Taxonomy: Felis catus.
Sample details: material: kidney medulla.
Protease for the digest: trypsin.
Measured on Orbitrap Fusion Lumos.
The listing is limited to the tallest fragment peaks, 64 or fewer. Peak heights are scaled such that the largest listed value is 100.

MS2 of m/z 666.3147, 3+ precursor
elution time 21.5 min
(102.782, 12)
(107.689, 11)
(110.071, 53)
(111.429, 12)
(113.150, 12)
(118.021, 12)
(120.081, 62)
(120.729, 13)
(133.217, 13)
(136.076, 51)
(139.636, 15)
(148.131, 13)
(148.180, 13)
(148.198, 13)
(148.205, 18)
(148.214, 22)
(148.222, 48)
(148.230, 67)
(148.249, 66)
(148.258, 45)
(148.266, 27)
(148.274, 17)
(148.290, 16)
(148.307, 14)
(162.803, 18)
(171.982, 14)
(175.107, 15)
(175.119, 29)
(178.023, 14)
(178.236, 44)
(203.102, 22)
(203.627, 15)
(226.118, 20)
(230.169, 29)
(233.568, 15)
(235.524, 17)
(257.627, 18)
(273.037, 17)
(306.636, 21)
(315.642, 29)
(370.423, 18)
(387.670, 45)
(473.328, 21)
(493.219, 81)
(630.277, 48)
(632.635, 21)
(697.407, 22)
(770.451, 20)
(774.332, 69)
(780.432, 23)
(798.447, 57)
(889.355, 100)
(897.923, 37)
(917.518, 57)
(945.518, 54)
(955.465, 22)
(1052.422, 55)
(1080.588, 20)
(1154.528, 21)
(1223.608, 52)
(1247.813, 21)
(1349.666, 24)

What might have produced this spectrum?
{"TTIRPQTFYDGSHSC[+57.0215]AR": 0.99}

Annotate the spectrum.
175.119: y1 | 493.219: y4 | 630.277: y5 | 315.642: y5^2 | 774.332: y7 | 387.670: y7^2 | 889.355: y8 | 1052.422: y9 | 897.923: y15^2 | 632.635: y16^3 | 203.102: b2 | 798.447: b7 | 945.518: b8 | 1223.608: b10 | 306.636: y5-18^2 | 780.432: b7-18 | 175.107: a2 | 770.451: a7 | 917.518: a8 | 226.118: int(PQ) | 110.071: immonium H | 120.081: immonium F | 136.076: immonium Y